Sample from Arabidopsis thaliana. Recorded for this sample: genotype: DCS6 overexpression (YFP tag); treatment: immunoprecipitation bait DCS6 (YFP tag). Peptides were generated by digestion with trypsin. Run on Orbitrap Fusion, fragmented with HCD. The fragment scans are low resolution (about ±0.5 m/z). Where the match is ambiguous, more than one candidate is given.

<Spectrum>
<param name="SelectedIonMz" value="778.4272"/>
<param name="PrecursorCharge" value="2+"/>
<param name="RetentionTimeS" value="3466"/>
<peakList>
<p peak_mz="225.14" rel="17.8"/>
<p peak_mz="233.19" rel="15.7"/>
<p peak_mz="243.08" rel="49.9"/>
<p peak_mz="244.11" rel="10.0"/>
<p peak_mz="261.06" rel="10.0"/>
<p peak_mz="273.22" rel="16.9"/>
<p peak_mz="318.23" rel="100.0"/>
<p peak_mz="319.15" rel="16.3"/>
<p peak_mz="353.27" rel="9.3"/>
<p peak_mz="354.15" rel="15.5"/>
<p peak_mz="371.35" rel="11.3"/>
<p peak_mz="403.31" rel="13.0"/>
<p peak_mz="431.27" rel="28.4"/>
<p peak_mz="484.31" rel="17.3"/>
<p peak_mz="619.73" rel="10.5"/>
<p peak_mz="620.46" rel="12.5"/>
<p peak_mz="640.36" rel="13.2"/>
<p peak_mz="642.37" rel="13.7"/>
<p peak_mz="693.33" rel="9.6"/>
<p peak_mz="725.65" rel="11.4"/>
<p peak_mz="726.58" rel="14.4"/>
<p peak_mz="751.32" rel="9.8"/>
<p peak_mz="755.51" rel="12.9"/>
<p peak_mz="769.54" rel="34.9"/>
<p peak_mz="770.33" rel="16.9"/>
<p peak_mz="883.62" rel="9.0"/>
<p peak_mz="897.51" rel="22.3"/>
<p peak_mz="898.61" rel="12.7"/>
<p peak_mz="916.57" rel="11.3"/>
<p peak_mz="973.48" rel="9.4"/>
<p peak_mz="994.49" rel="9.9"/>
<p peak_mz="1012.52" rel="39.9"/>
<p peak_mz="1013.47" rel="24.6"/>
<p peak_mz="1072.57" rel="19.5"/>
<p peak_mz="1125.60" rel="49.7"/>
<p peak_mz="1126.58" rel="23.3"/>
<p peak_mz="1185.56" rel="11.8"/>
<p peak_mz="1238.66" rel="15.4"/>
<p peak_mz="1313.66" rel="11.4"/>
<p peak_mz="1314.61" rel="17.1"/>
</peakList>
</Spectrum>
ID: GLFIIDKEGVIQHS 99%
Modified residues: none
Elemental formula: C71H114N18O21
Mass error: -0.5 ppm
Backbone bonds with an ion: 10 of 13
Observed mass: 1554.840 Da
Stretches of unproven order: G1-L2, K7-E8, H13-S14
Explained peaks:
225.14 y2-H2O
243.08 y2
318.23 b3
354.15 y3-NH3
403.31 a4
431.27 b4
484.31 y4
640.36 y6
642.37 b6-NH3
693.33 y12^2
751.32 y7-H2O
897.51 y8
898.61 y8 M+1
916.57 b8
973.48 b9
994.49 y9-H2O
1012.52 y9
1013.47 y9 M+1
1072.57 b10
1125.60 y10
1126.58 y10 M+1
1185.56 b11
1238.66 y11
1313.66 b12